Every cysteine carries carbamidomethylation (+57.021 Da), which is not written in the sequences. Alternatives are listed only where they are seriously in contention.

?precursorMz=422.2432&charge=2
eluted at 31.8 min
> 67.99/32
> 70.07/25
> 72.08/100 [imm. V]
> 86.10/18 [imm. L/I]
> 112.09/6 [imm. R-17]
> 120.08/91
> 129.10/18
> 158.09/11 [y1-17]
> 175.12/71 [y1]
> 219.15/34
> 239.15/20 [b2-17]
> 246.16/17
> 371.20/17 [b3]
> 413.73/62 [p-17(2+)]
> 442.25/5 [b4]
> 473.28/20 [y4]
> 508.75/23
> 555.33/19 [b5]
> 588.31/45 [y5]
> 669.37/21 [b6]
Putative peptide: VRDALNR (98%)
Modifications: none
Elemental formula: C34H62N14O11
Theoretical neutral mass: 842.4722 Da
Precursor mass error: -0.5 ppm
Matched intensity: 63%
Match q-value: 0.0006
Observed mass: 842.472 Da
Stretches of unproven order: V1-R2

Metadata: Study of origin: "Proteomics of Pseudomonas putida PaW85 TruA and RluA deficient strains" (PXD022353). This sample is of Pseudomonas putida KT2440 origin. Sample conditions: strain: PaW85 (KT2440 isogenic); material: whole cells; genotype: truA deletion; medium: M9 glucose + casamino acids; time: mid-log phase. The sample was digested using trypsin. Mass spectrometer: LTQ Orbitrap XL.